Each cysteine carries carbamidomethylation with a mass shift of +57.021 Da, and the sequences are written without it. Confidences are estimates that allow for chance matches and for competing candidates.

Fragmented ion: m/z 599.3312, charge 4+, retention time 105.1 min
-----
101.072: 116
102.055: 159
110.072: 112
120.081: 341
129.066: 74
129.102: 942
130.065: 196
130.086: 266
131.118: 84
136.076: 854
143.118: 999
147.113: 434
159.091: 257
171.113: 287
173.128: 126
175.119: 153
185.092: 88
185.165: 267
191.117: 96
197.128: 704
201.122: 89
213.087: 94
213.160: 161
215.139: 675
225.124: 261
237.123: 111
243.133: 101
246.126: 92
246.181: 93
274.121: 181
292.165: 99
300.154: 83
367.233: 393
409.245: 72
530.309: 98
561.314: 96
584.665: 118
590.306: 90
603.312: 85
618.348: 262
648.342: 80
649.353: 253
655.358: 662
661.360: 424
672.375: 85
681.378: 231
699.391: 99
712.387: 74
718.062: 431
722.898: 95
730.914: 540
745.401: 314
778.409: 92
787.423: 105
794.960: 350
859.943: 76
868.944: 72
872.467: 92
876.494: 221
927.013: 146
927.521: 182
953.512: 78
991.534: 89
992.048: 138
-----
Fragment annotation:
y1 +K 147.113
y2 +V 246.181
y3 +Y 409.245
y11²⁺ 681.378
y12²⁺ +V 730.914
y13²⁺ +K 794.960
y13³⁺ 530.309
y14²⁺ +Y 876.494
y14³⁺ 584.665
y15²⁺ +T 927.013
y15³⁺ 618.348
y16²⁺ +E 991.534
y16³⁺ 661.360
y18³⁺ +GI 718.062
b2 +EL 243.133
b3 +G 300.154
y1-H2O 129.102
y1-NH3 130.086
y11-H2O²⁺ 672.375
b2-H2O 225.124
a1 102.055
a2 215.139
internal LG-CO 143.118
internal LG 171.113
internal LV-CO 185.165
internal LV 213.160
internal YK 292.165
imm. Q 101.072
imm. Y 136.076
y15²⁺ 13C 927.521
Likeliest peptide: ELGIETYKVNVNERLVQYVK
Confidence: confident
Theoretical neutral mass: 2393.2955 Da
Explained intensity: 61%
Cleavages seen: 11 of 19
Taxon: Mus musculus
Precursor neutral mass: 2393.296 Da
Stretches of unproven order: E1-L2, N10-Q17

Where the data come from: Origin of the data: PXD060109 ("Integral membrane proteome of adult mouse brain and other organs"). Derived from Mus musculus. Label-free quantitative proteomics of integral membrane fractions from brain and other organs of adult wild-type mice, used to compare the abundance of calcium transport systems (PMCA, NCX, SERCA) across tissues. There is one run per tissue. Conditions of this sample: genotype: wild type; material: intestine; extract: integral membrane fraction (carbonate-extracted); time: adult. The digestion used trypsin.